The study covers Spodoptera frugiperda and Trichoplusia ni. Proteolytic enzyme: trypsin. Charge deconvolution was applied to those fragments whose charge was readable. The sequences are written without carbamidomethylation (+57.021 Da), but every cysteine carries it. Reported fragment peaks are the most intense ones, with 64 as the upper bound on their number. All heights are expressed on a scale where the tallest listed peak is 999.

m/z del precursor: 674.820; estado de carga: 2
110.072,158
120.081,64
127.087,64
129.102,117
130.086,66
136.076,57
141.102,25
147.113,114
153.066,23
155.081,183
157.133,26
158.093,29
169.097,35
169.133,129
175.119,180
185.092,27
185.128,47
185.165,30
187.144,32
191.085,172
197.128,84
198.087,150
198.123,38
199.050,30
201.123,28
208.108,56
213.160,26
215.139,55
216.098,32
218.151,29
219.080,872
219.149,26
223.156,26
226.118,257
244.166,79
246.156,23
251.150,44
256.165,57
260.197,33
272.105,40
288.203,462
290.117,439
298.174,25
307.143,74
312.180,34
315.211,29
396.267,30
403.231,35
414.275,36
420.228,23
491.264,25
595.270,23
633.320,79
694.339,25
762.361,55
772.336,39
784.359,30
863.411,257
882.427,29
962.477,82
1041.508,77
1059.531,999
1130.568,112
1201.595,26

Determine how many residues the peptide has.
Peptide length = 12 residues.

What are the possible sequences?
1. M[+15.9949]AAPVTETEDLR (fairly confident, 90%)

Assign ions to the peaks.
AP-CO internal 141.10
b(2)-CH4SO 155.08
y(1)-NH3 158.09
AP internal 169.10
PV-CO internal 169.13
y(1) 175.12
a(2) 191.09
PV internal 197.13
VT internal 201.12
b(2) 219.08
b(3)-CH4SO 226.12
b(3)-H2O 272.11
y(2) 288.20
b(3) 290.12
PVT internal 298.17
y(3) 403.23
y(5) 633.32
y(6) 762.36
y(7) 863.41
y(8) 962.48
y(9) 1059.53
y(10) 1130.57
y(11) 1201.60

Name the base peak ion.
The ion at m/z 1059.531 is y(9), corresponding to the last 9 residues (PVTETEDLR), charge 1+.